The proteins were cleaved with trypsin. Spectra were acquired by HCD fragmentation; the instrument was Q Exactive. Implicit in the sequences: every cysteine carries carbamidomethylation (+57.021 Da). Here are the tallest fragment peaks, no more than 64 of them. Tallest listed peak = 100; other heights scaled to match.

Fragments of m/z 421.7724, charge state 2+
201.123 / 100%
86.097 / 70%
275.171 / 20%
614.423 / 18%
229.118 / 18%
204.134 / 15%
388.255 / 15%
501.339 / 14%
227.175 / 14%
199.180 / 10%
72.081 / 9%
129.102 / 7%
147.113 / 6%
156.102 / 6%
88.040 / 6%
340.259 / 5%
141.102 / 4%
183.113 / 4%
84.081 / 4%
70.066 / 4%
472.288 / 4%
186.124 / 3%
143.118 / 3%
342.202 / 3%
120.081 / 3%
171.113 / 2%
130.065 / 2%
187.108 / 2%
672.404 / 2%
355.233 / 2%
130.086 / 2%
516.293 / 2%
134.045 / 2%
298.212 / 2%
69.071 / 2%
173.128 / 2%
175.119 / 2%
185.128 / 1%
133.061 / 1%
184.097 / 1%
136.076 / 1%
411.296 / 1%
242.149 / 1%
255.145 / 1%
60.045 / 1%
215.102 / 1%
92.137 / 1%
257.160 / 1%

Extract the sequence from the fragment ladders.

Precursor at m/z 421.7724 and 2+, hence neutral mass 841.530 Da.

With water plus a proton (19.018) as the starting point, the y ladder from the C-terminus reads:
y1 147.113: +128.095 = K
y2 204.134: +57.021 = G
y3 275.171: +71.037 = A
y4 388.255: +113.084 = L/I
y5 501.339: +113.084 = L/I
y6 614.423: +113.084 = L/I
Subtracting the last y ion from MH+: 228.11 = a gap (could be D + L/I, or E + V, in either order)

From the N-terminus, the b series, with one proton (1.007) as its origin:
b2 229.118: +228.111 = a gap (could be D + L/I, or E + V, or M + P, in either order)
b3 342.202: +113.084 = L/I

Sequence with mass gaps: [228.111]LLLAGK. Mass does not tell L from I, so L stands for either.

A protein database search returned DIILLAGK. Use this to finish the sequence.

228.111: DI, 228.111 by calculation
The peptide's calculated mass is 841.527 Da.

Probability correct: 99%
Peak identities:
- a2, 201.123
- imm. L/I, 86.097
- y3, 275.171
- y6, 614.423
- b2, 229.118
- y2, 204.134
- y4, 388.255
- y5, 501.339
- internal-II, 227.175
- internal-II-CO, 199.180
- y1-H2O, 129.102
- y1, 147.113
- a1, 88.040
- internal-IIL, 340.259
- imm. K-NH3, 84.081
- y2-H2O, 186.124
- b3, 342.202
- y2-NH3, 187.108
- internal-LLAG, 355.233
- y1-NH3, 130.086
- internal-LLA, 298.212
- internal-LA, 185.128
- internal-ILLA, 411.296
- internal-LAG, 242.149
- y3-H2O, 257.160